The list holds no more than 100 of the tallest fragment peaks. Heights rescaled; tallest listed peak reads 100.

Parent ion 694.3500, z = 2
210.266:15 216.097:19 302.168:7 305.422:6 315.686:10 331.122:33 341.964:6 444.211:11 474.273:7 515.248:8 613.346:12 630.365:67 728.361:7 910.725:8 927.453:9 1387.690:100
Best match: SQDLAQDPTTRR
Confidence: 90%
Formula: C55H94N20O22
Theoretical neutral mass: 1386.6852 Da
Error: +0.2 ppm
Matched intensity: 82%
Bond coverage: 5 of 11
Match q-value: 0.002
Observed mass: 1386.685 Da
Peptide ends: one end was not made by the enzyme
Order taken from the database: S1-Q2, Q6-D7, P8-R12
Fragment annotation: {"216.10": "b_2", "331.12": "b_3", "444.21": "b_4", "515.25": "b_5", "613.35": "y_5-NH3", "630.37": "y_5", "728.36": "y_6-NH3", "927.45": "y_8-NH3", "1387.69": "p"}

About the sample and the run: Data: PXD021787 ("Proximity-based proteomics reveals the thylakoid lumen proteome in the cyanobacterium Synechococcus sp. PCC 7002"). The study's record names Synechococcus sp. and Picosynechococcus sp. PCC 7002. Sample details: strain: PCC 7002; material: cells; medium: A+ medium, 37 °C, continuous light; treatment: biotin-phenol 2.5 mM 30 min then H2O2 10 mM 1 min (APEX2 labelling); extract: streptavidin enrichment of biotinylated proteins, on-bead trypsin digest. Protein cleavage by trypsin. Recorded on Q Exactive HF-X. Note that fragments of known charge are reported as if singly charged.